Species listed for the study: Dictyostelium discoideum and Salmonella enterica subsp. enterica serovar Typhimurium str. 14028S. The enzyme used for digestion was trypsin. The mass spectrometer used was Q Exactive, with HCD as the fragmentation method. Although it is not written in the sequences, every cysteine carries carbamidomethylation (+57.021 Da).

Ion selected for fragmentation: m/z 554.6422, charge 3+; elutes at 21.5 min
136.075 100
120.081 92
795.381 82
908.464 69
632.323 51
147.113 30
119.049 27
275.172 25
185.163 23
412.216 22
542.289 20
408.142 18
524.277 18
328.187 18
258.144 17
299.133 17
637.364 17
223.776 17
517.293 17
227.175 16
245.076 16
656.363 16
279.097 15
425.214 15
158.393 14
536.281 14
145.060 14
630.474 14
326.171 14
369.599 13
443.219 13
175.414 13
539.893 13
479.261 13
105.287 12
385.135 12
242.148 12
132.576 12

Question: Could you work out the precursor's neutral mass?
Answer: 1660.905 Da, found by subtracting 1.00728 from the m/z and multiplying the difference by 3.

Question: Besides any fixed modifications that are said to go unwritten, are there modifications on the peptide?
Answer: No, nothing to report.

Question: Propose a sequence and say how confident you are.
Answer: GSGGALVLVIYDEIQK
Chance of being right: 99%

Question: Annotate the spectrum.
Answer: 136.08 (imm. Y); 145.06 (b2); 147.11 (y1); 242.15 (internal-IQ); 245.08 (internal-DE); 258.14 (y2-NH3); 275.17 (y2); 279.10 (internal-YD); 425.21 (b6-H2O); 443.22 (b6); 517.29 (y4); 524.28 (b7-H2O); 542.29 (b7); 632.32 (y5); 637.36 (b8-H2O); 795.38 (y6); 908.46 (y7)